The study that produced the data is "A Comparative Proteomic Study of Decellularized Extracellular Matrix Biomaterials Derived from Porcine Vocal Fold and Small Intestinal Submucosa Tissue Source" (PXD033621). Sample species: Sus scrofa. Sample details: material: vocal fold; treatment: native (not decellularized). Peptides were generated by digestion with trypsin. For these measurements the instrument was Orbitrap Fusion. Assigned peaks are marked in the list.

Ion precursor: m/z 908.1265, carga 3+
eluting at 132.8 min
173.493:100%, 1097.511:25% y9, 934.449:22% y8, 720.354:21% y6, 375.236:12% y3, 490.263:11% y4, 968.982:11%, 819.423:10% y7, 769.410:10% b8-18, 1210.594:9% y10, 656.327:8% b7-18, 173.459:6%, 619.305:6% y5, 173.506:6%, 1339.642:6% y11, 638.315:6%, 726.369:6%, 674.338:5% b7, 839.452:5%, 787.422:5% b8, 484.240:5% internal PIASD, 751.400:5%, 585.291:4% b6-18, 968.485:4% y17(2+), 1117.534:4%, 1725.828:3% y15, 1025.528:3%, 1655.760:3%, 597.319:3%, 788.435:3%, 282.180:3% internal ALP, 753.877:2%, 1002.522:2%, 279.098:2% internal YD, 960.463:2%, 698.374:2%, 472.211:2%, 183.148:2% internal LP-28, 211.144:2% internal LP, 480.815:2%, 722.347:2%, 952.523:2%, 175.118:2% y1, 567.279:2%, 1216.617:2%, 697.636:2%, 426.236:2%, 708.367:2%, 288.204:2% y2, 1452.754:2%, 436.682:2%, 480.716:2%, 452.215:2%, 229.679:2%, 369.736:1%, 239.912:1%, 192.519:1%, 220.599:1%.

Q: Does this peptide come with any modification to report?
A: Yes. Mods: deamidation on N22.

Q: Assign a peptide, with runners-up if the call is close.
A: GTETTLALPIASDLELYDVTEN(deam)SLR (confidence 99%)

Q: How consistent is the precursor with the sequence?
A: The deviation from the calculated m/z of 908.1272 is -0.7 ppm.

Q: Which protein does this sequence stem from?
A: Collagen alpha-1(XIV) chain (A0A480LFD9), residues 455 to 479; the same sequence is also encoded elsewhere (other genes: 30).

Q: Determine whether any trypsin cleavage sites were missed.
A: No missed cleavages.

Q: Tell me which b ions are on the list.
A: b7 and b8.